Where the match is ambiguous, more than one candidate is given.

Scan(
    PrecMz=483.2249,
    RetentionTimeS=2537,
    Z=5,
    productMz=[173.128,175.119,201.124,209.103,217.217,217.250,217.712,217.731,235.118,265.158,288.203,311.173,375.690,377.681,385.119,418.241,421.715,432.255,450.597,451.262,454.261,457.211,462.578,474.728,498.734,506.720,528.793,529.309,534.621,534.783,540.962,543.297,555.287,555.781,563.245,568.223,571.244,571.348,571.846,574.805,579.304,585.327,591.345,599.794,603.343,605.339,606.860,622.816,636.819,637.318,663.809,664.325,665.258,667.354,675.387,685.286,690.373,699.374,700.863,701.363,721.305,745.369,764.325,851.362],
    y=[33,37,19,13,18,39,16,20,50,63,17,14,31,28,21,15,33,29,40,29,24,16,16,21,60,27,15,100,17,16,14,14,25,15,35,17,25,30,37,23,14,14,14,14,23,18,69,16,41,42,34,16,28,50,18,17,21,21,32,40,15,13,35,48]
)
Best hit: RRGHNEM[+15.9949]DEPMFTQPLM[+15.9949]YK
Reliability: 45%
Could also be: RRGHNEMDEPM[+15.9949]FTQPLM[+15.9949]YK, probability 45%
The fragments leave the site open.
Protein: 2-oxoglutarate dehydrogenase-like, mitochondrial (Ogdhl, E9Q7L0); Location: 516-534
Identified fragments (top candidate): b5++ at 311.17, b6++ at 375.69, y3 at 457.21, b8++ at 506.72, b9++ at 571.24, y5 at 667.35, b11++ at 685.29

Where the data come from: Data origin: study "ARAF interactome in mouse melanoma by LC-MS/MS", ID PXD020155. The sample derives from Mus musculus. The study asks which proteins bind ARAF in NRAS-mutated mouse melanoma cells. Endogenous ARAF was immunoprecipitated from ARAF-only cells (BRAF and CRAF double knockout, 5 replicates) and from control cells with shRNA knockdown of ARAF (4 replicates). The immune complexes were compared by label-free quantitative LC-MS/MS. Sample conditions: strain: NRAS-mutated mouse melanoma cells; material: cultured melanoma cells; medium: HAM F-12 with 10% fetal bovine serum; extract: anti-ARAF immunoprecipitation, on-bead tryptic digest. enzyme=trypsin. The spectra come from Q Exactive HF-X, and fragmentation was by HCD.